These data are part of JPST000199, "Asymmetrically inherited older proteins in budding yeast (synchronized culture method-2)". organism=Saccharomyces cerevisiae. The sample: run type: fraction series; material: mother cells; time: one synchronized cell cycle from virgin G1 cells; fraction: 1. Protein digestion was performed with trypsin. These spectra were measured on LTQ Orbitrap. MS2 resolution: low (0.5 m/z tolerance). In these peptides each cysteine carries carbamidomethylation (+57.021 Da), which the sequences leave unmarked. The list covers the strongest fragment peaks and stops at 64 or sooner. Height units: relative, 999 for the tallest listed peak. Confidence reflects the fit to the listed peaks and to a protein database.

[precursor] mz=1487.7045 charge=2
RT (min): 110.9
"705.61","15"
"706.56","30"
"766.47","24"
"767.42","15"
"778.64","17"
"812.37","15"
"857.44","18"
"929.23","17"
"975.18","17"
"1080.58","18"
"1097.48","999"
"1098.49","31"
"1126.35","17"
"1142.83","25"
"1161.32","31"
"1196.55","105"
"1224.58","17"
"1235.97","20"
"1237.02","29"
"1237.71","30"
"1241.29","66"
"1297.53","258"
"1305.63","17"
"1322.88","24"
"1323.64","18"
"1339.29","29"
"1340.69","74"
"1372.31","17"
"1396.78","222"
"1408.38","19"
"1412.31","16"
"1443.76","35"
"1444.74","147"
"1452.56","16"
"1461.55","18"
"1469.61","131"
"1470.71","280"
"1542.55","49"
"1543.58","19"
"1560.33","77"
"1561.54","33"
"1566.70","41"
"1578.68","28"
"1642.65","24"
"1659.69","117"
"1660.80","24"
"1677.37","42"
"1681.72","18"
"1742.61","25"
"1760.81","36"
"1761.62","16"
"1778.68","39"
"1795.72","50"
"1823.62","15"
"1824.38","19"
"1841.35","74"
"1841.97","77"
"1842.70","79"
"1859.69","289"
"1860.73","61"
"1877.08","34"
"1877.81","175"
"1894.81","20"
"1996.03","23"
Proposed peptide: ETAENYLGTTVNDAVVTVPAYFNDSQR
Conf.: strong
Theoretical neutral mass: 2973.3992 Da; Precursor error: -1.6 ppm; Explained intensity: 56%; Bonds covered: 8 of 26; Species: Saccharomyces cerevisiae; Measured neutral mass: 2973.394 Da; Stretches of unproven order: E1-T9, T10-V11, N12-D13, A14-V15, P19-Y21, F22-R27
Peak annotations:
766.47  y6
767.42  y6 M+1
1097.48  y9
1098.49  y9 M+1
1161.32  b11-H2O
1196.55  y10
1297.53  y11
1396.78  y12
1566.70  y14
1578.68  b15
1659.69  b16-H2O
1760.81  b17-H2O
1795.72  y16
1859.69  b18-H2O
1877.81  b18
1996.03  y18